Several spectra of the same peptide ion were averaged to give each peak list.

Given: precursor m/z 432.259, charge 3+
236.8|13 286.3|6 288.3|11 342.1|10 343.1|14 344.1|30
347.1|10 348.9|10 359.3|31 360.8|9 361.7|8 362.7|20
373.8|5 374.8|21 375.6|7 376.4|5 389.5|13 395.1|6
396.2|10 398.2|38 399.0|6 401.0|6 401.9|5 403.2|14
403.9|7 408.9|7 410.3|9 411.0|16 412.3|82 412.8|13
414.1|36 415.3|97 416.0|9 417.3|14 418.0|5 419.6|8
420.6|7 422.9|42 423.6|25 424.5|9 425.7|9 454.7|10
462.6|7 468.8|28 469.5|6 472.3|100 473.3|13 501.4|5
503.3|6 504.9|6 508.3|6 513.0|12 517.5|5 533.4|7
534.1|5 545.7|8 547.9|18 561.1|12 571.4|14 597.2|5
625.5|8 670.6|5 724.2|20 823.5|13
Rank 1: SLPDIVVVLDPK (confidence 99%)
Cleavages seen: 5 of 11 | From protein: Small ribosomal subunit protein uS3 (rps3, O60128) | Residues: 202-213 | Taxon: Schizosaccharomyces pombe | Order taken from the database: S1-L2, P3-V6, D10-K12
Explained peaks: 359.3 = y3+ +DPK, 472.3 = y4+ +L, 236.8 = y4++, 571.4 = y5+ +V, 286.3 = y5++, 670.6 = y6+ +V, 547.9 = y10++, 625.5 = b6+, 362.7 = b7++ +V, 823.5 = b8+ +V, 412.3 = b8++, 468.8 = b9++ +L, 342.1 = y3-NH3+, 508.3 = b5-H2O+, 473.3 = y4+ isotope

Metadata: Material from Schizosaccharomyces pombe was analysed. For these spectra the fragmentation method was CID. Fragments were measured at unit resolution, so match them within 0.5 m/z.